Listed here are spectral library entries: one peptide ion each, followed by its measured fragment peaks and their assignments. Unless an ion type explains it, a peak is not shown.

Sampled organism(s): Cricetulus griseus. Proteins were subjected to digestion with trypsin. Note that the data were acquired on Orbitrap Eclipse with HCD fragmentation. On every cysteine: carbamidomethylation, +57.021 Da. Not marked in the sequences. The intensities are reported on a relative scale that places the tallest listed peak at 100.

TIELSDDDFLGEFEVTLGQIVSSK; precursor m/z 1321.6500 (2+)
187.144 28 <a2>
215.139 23 <b2>
234.145 14 <y2>
321.176 48 <y3>
344.181 42 <b3>
420.245 25 <y4>
457.264 13 <b4>
533.326 21 <y5>
661.389 10 <y6>
718.406 61 <y7>
831.490 25 <y8>
871.367 11 <b8-H2O>
889.381 11 <b8>
932.539 68 <y9>
1018.435 13 <b9-H2O>
1031.604 22 <y10>
1036.457 13 <b9>
1149.510 10 <b10>
1160.647 25 <y11>
1307.701 36 <y12>
1436.766 17 <y13>
1493.778 100 <y14>
1606.883 28 <y15>
1607.890 30 <y15 isotope>
1753.950 10 <y16>
1868.947 9 <y17>
2098.985 11 <y19>
2186.042 20 <y20>
Match confidence: very strong

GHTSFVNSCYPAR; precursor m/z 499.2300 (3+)
175.118 89 <y1>
195.088 34 <b2>
343.209 100 <y3>
435.226 29 <internal TSFV>
506.269 78 <y4>
512.225 39 <b5-H2O>
530.236 41 <b5>
629.304 36 <b6>
666.305 41 <y5>
753.334 55 <y6>
850.357 24 <y7-NH3>
867.372 22 <y7>
Match confidence: very strong

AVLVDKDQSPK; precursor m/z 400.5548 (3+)
129.102 52 <y1-H2O>
143.117 100 <a2>
147.112 13 <y1>
171.112 26 <b2>
244.165 14 <y2>
351.692 11 <y6²⁺>
409.204 29 <y7²⁺>
458.740 30 <y8²⁺>
459.250 21 <y4>
515.282 58 <y9²⁺>
574.283 18 <y5>
702.372 16 <y6>
817.402 55 <y7>
916.479 10 <y8>
Match confidence: strong